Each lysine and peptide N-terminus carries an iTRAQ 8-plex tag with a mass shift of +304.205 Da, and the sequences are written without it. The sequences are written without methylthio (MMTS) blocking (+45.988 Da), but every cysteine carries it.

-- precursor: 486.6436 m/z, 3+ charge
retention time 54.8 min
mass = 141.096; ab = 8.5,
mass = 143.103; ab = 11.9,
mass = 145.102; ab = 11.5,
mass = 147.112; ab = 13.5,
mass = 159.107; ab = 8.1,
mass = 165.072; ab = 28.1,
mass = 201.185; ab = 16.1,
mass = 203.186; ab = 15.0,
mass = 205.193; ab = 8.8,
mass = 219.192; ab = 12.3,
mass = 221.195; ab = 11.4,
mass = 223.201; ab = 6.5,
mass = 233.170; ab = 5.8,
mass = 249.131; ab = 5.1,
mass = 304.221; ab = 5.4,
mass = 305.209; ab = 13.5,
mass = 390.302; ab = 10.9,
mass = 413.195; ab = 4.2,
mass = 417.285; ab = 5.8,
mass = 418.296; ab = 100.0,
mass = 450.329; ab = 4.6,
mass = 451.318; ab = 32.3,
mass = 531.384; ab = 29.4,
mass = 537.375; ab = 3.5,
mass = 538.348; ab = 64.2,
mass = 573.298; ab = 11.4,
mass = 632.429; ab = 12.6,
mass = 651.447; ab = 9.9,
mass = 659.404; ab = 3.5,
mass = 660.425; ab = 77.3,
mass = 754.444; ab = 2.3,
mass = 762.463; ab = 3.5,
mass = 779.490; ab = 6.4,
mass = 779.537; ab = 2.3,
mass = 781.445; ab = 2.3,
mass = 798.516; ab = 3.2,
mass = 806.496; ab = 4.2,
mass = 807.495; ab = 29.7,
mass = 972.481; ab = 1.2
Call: LIEFLSK
Match confidence: 0.99
PTMs: only the fixed ones
Monoisotopic mass: 1456.9115 Da
Cleavages seen: 6 of 6
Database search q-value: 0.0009
Organism: Homo sapiens
Order not shown by the fragments: none
Fragment annotation: a1 at 390.302 | b1 at 418.296 | y1 at 451.318 | b2 at 531.384 | y2 at 538.348 | a3 at 632.429 | y3 at 651.447 | b3 at 660.425 | y4 at 798.516 | b4 at 807.495

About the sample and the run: Taxon: Homo sapiens. Sample details: strain: Calu-3; material: cells. Proteolytic enzyme: trypsin. Tandem mass spectra were obtained on TripleTOF 5600.